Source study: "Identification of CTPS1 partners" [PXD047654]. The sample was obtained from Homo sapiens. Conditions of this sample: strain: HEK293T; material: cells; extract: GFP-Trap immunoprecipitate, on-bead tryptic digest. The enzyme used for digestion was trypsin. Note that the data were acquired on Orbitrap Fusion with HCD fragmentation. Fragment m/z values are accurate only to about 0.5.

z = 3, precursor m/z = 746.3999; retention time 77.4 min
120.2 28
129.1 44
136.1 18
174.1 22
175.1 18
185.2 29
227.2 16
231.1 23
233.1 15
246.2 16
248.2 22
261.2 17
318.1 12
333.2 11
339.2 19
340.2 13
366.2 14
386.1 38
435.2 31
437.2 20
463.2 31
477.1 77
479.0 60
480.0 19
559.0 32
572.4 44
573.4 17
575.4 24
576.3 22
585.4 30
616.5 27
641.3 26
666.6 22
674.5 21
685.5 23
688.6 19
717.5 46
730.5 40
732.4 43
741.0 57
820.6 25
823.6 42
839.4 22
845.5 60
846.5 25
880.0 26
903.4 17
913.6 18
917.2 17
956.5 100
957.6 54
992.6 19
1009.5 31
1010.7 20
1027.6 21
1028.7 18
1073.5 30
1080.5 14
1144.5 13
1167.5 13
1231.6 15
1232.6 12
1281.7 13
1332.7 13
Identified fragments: 956.5 is y9, 845.5 is b7, 479.0 is y9^2, 957.6 is y9 M+1, 572.4 is y5, 129.1 is y1-H2O, 732.4 is b6, 730.5 is y7, 585.4 is b5, 120.2 is imm F, 641.3 is b10^2, 846.5 is b7 M+1, 1027.6 is y10, 992.6 is b8, 573.4 is y5 M+1, 1281.7 is b10
Call: KEDLVFIFW[+31.9898]APESAPLKSK [90%]
PTMs: dioxidation on W9
Monoisotopic mass: 2236.1780 Da
Matched intensity: 36%
Bonds covered: 8 of 18
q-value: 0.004
Order not fixed by the main ion series: K1-V5, P11-E12, S13-A14, P15-K19